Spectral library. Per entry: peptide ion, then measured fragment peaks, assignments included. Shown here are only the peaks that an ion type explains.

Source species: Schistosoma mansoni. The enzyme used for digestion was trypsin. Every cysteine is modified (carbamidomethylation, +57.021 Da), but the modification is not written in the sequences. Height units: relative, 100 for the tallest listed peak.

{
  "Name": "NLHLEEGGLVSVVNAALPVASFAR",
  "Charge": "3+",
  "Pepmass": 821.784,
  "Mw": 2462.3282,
  "msms": [[169.097,2,"int. VS-H2O"],[169.134,1,"int. PV-CO"],[175.119,5,"y1"],[187.107,2,"int. VS"],[197.128,2,"int. PV"],[214.119,2,"int. VN"],[268.165,2,"int. PVA"],[282.181,1,"int. ALP"],[285.154,3,"int. VNA"],[365.194,7,"b3"],[482.249,2,"b9++"],[551.293,2,"y5"],[607.318,4,"b5"],[736.366,3,"b6"],[747.416,100,"y7"],[850.402,16,"b8"],[860.498,24,"y8"],[931.536,38,"y9"],[935.495,4,"a9"],[963.489,41,"b9"],[1002.569,5,"y10"],[1062.554,14,"b10"],[1116.613,39,"y11"],[1131.573,22,"b11-H2O"],[1215.689,15,"y12"],[1230.641,3,"b12-H2O"],[1248.645,3,"b12"]]
}
Assignment confidence: secure, 99%

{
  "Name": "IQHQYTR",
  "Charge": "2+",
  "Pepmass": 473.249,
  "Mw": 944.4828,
  "msms": [[74.061,4,"imm. T"],[84.045,15,"imm. Q-NH3"],[86.097,100,"imm. L/I"],[101.071,7,"imm. Q"],[110.071,72,"imm. H"],[112.087,8,"imm. R-NH3"],[136.076,2,"imm. Y"],[157.109,3,"y1-H2O"],[158.092,8,"y1-NH3"],[175.119,34,"y1"],[225.123,5,"b2-NH3"],[242.148,4,"b2"],[266.124,17,"int. QH"],[276.167,7,"y2"],[292.128,2,"int. QY"],[361.198,3,"b3-H2O"],[379.209,4,"b3"],[422.203,2,"y3-NH3"],[429.187,2,"int. HQY"],[439.229,20,"y3"],[549.276,4,"y4-H2O"],[550.264,8,"y4-NH3"],[567.288,46,"y4"],[687.322,1,"y5-NH3"],[704.348,83,"y5"],[814.395,33,"y6-H2O"],[815.376,14,"y6-NH3"],[832.401,3,"y6"]]
}
Assignment confidence: secure, 99%

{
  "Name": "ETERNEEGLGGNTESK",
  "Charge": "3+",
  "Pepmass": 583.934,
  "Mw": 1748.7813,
  "msms": [[129.102,15,"y1-H2O"],[130.086,4,"y1-NH3"],[147.113,5,"y1"],[203.102,3,"a2"],[213.087,5,"b2-H2O"],[216.135,4,"y2-H2O"],[229.092,4,"int. GGN"],[234.144,18,"y2"],[345.177,4,"y3-H2O"],[363.186,4,"y3"],[464.234,5,"y4"],[498.231,5,"b4-H2O"],[561.248,3,"y5-NH3"],[612.274,6,"b5-H2O"],[635.301,11,"y6"],[692.320,100,"y7"],[741.316,18,"b6-H2O"],[759.325,5,"b6"],[805.404,4,"y8"],[862.432,7,"y9"],[870.357,9,"b7-H2O"],[888.371,12,"b7"],[917.394,6,"a8"],[927.383,48,"b8-H2O"],[945.390,53,"b8"]]
}
Assignment confidence: secure, 99%